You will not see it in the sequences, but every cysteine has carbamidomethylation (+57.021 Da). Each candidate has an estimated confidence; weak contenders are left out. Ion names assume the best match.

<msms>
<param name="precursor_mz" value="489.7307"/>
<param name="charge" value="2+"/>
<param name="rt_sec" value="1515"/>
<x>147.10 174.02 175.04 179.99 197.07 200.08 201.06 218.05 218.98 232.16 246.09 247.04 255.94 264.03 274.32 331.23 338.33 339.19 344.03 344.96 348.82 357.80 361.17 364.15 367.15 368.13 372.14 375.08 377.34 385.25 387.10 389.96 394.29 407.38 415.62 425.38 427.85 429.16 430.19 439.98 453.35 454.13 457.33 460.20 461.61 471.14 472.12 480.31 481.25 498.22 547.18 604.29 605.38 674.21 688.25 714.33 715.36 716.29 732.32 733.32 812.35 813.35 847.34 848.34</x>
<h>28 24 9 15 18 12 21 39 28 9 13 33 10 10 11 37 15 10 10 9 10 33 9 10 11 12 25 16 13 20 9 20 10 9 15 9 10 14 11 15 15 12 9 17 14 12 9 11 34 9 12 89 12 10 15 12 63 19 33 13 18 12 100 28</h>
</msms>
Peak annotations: 147.10 = y1+ | 218.05 = y2+ | 331.23 = y3+ | 460.20 = y4+ | 547.18 = y5+ | 274.32 = y5++ | 604.29 = y6+ | 732.32 = y7+ | 847.34 = y8+ | 247.04 = b2+ | 375.08 = b3+ | 200.08 = y2-H2O+ | 201.06 = y2-NH3+ | 714.33 = y7-H2O+ | 715.36 = y7-NH3+ | 357.80 = y7-H2O++ | 605.38 = y6+ M+1 | 716.29 = y7-NH3+ M+1 | 733.32 = y7+ M+1 | 848.34 = y8+ M+1
Candidate: MDQGSELAK
Confidence: very high
Matched intensity: 51%
Backbone bonds with an ion: 8 of 8
Organism: Filifactor alocis
Measured neutral mass: 977.447 Da

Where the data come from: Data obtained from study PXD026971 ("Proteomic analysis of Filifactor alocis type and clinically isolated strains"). The sample was taken from Filifactor alocis. The sample: material: cells; medium: fastidious anaerobe agar; time: 3 days; extract: tryptic digest (PreOmics iST). The proteins underwent trypsin digestion. Spectra from Orbitrap Fusion, fragmentation method HCD. Fragments were measured at unit resolution, so match them within 0.5 m/z.